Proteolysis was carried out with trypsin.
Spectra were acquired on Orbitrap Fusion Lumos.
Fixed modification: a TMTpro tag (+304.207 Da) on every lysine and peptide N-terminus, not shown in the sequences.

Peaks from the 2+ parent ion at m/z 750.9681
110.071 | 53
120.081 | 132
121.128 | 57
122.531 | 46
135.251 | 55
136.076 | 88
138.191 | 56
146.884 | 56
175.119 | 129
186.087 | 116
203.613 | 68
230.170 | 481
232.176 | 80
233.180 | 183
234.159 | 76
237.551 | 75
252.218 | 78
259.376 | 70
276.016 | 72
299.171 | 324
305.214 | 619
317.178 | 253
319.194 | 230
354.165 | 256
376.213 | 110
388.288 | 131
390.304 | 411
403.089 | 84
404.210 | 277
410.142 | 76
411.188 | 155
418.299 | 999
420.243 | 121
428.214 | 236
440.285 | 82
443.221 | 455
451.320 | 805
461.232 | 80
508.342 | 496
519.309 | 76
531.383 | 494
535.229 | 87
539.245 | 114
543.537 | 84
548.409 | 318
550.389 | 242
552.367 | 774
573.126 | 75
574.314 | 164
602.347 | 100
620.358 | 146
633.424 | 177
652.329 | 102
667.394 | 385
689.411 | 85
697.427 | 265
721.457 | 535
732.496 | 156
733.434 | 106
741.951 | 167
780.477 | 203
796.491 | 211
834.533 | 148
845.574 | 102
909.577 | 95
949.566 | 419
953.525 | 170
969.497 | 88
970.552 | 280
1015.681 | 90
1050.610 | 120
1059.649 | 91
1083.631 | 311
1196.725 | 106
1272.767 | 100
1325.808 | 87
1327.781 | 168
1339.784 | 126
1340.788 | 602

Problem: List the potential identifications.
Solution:
* LLW[Trp->Kynurenin]IDTK | 0.90

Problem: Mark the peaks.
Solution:
- 305.214: whole tag
- 390.304: a1
- 418.299: b1
- 451.320: y1
- 531.383: b2
- 552.367: y2
- 667.394: y3
- 721.457: b3
- 780.477: y4
- 834.533: b4
- 949.566: b5
- 953.525: y5-17
- 970.552: y5
- 1050.610: b6
- 1083.631: y6